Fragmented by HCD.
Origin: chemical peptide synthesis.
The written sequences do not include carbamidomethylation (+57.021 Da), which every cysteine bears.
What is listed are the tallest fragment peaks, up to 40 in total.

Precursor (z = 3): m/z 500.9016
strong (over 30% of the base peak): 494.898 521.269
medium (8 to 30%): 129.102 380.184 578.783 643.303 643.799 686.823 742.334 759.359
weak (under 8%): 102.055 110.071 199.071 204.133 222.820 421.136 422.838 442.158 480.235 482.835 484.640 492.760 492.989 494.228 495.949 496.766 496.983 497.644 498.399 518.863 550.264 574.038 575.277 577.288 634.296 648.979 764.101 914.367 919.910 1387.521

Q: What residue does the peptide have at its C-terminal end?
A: K = lysine.

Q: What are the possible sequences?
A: QSEDGPKPSNQEGK (confidence 99%)

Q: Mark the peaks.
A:
m/z 102.055: imm. E
m/z 129.102: y1-H2O
m/z 199.071: b2-NH3
m/z 204.133: y2
m/z 380.184: y7²⁺
m/z 442.158: b4-H2O
m/z 492.760: y9²⁺
m/z 494.898: precursor-H2O³⁺
m/z 521.269: y10²⁺
m/z 575.277: y5
m/z 578.783: y11²⁺
m/z 634.296: y12-H2O²⁺
m/z 643.303: y12²⁺
m/z 643.799: y12²⁺+i
m/z 686.823: y13²⁺
m/z 742.334: b7
m/z 759.359: y7